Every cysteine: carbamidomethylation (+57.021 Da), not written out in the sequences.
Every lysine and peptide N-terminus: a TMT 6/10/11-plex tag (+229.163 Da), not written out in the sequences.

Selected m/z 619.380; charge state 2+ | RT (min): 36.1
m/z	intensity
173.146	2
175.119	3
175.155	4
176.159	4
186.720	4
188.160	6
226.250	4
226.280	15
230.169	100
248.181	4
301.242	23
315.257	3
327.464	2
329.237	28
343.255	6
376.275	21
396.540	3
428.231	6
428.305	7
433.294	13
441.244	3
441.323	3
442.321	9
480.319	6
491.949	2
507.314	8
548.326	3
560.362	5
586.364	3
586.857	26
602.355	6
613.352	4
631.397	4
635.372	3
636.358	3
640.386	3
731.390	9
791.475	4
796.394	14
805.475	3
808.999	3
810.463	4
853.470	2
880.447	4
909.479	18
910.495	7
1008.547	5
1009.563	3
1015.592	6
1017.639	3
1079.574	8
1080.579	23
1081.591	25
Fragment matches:
cleaved tag 230.17
a1 301.24
b1 329.24
y1 376.28
b2 428.31
y2 433.29
y3 548.33
b5 805.48
y5 810.46
Likeliest peptide: VVYVDGK
Chance of being right: 0.95
Modified residues: only the fixed ones
Elemental formula: C52[13C]8H98N10[15N]2O15
Calculated monoisotopic mass: 1236.7484 Da
Intensity explained: 41%
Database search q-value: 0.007
Taxon: Homo sapiens
Neutral mass: 1236.745 Da
Residues the ladder does not order: Y3-V4

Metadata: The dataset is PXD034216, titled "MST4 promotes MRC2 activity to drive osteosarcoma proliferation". Sample from Homo sapiens. Experimental condition: strain: SaOS-2; material: osteosarcoma cells; tmt mix: MST4 overexpression and empty vector control, three replicates each. The proteins underwent trypsin digestion. Instrument used: Orbitrap Fusion. Fragmentation used: HCD.